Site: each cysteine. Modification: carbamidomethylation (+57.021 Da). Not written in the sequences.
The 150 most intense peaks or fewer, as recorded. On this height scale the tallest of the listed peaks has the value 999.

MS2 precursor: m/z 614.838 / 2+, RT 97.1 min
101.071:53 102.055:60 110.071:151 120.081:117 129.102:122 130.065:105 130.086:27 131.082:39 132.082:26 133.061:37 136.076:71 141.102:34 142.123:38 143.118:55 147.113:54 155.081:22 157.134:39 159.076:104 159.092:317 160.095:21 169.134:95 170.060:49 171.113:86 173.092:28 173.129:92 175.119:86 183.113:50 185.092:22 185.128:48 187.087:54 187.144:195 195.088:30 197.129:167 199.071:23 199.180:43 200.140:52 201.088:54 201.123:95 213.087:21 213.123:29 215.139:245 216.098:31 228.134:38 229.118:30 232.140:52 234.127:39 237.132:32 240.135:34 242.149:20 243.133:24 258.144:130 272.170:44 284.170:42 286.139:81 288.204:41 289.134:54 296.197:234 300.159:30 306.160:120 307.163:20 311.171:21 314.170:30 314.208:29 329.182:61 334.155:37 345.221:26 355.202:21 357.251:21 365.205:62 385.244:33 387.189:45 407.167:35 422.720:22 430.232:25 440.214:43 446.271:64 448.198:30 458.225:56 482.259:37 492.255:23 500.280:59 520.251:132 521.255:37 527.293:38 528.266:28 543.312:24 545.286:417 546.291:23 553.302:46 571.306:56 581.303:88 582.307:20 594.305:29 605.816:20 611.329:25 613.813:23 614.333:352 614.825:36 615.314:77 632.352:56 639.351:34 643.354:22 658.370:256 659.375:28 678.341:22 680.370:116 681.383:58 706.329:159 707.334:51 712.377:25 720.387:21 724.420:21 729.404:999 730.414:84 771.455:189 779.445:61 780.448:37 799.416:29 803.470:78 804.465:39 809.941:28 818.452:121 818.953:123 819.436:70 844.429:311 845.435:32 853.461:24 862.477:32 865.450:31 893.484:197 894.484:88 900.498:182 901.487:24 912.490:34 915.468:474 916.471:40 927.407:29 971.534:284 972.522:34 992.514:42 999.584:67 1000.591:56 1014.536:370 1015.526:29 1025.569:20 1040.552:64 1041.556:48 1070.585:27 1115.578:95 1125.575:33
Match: LTVADPWTIGR
Assignment confidence: very strong
Could also be: -
Mods: none
Calculated monoisotopic mass: 1227.6612 Da
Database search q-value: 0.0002
Peaks accounted for:
  729.404 y6
  915.468 y8
  1014.536 y9
  159.092 Imm-W
  844.429 y7
  215.139 b2
  296.197 b3-H2O
  187.144 a2
  197.129 b2-H2O
  1115.578 y10
  175.119 y1
  730.414 y6 M+1
  286.139 int. VAD
  446.271 y4
  365.205 y6++
  632.352 y5
  232.140 y2
  387.189 int. TVAD
  482.259 b5-H2O
  385.244 b4
  845.435 y7 M+1
  314.208 b3
  345.221 y3
  712.377 y6-NH3
  422.720 y7++
  357.251 a4
  160.095 Imm-W M+1
Likely also present: HGPDIWLPVGRPEYLIQQAHK, charge 4, m/z 614.33; its peaks: y1 147.113, b2 195.088, y2 284.170, b4 407.167, b5 520.251, y5 611.329, b6 706.329, b8 916.471

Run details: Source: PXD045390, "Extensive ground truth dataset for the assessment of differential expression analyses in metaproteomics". The peptides come from proteins digested with trypsin. The mass spectrometer used was Orbitrap Exploris 480, with HCD as the fragmentation method.